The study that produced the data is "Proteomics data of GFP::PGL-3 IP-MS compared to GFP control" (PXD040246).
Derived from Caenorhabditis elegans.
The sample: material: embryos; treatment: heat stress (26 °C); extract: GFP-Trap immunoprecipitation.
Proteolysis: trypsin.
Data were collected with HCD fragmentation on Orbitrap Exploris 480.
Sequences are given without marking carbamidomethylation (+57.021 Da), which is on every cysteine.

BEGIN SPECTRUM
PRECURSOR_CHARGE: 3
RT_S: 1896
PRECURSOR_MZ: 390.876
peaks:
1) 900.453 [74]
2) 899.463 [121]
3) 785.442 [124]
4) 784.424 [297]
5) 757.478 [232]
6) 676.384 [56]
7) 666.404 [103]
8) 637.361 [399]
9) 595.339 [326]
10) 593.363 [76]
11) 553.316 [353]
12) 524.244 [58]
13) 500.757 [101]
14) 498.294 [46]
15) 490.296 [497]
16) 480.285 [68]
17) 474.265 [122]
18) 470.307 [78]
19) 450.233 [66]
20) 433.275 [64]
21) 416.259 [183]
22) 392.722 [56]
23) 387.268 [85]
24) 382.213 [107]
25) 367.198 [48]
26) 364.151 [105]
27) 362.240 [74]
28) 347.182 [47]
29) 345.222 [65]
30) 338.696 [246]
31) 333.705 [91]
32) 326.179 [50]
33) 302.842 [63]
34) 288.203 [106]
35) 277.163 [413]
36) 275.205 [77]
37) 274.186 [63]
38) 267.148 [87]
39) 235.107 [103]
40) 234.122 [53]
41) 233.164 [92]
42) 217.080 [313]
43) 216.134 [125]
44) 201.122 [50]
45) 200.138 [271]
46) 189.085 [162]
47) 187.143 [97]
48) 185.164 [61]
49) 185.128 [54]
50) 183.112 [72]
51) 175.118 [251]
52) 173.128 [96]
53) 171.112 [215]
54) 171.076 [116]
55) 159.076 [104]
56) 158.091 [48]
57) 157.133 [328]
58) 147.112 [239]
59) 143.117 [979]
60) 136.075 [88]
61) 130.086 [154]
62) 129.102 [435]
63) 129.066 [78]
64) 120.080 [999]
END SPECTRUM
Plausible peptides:
  AVTDFFGASKK (confidence 99%)
PTMs: none | Chemical formula: C54H83N13O16 | Theoretical neutral mass: 1169.6081 Da | Bonds covered: 10 of 10 | Neutral mass: 1169.606 Da
Identified fragments:
mz,ion
120.080,imm. F
143.117,a2
490.296,y5
129.102,y1-H2O
637.361,y6
217.080,internal-TD
784.424,y7
147.112,y1
171.112,b2
189.085,internal-TD-CO
130.086,y1-NH3
216.134,internal-SK
899.463,y8
364.151,internal-TDF
159.076,internal-AS
500.757,y9^2+
173.128,internal-VT-CO
129.066,internal-GA
275.205,y2
362.240,y3
183.112,internal-VT-H2O
450.233,y8^2+
433.275,y4
392.722,y7^2+
201.122,internal-VT
367.198,y10^3+